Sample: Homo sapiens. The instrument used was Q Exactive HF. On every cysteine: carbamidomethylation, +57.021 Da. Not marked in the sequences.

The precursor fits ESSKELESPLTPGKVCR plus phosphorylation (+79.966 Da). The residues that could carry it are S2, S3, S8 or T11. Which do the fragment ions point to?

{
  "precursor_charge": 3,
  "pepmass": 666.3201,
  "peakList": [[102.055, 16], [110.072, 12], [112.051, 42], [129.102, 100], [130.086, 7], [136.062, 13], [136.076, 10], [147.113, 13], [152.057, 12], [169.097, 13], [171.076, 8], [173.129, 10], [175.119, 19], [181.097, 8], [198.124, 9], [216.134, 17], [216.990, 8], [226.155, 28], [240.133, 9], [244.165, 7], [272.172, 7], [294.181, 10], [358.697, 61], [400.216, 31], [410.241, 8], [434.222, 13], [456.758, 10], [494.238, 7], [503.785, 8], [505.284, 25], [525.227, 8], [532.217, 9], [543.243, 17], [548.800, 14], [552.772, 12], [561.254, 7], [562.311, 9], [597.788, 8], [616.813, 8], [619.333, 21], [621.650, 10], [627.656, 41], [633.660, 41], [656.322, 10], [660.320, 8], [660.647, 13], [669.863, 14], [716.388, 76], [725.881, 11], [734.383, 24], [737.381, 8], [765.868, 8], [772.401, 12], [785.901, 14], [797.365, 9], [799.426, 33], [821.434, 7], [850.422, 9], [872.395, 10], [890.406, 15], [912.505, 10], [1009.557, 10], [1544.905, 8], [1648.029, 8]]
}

Site: T11. Peptide: ESSKELESPLT[Phospho]PGKVCR. Placement on T11 fits b9^2 at 494.238 and b8 at 890.406; placement on S8 does not. b5 at 561.254, y10^2 at 597.788 and b8 at 890.406 can be matched with the modification on T11, but not with it on S3. The ion evidence from b5 at 561.254, y10^2 at 597.788 and b8 at 890.406 matches a modified T11 and not a modification on S2.

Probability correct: 99%
Fragment annotation:
ion	m/z
y6	716.39
y6^2	358.70
p-98^3	633.66
y7-98	799.43
y7-98^2	400.22
y9-98^2	505.28
y13-98^2	734.38
y5	619.33
y1	175.12
b5-18	543.24
SK internal	216.13
a1	102.06
b8	890.41
y10-98^2	548.80
y12-98^2	669.86
y3	434.22
p-17^3	660.65
y8-98	912.51
b6-18	656.32
y8-98^2	456.76
b8-18	872.40
y9-98	1009.56
SK-18 internal	198.12
y4	562.31
y10^2	597.79
p-18^3	660.32
b5	561.25
b9^2	494.24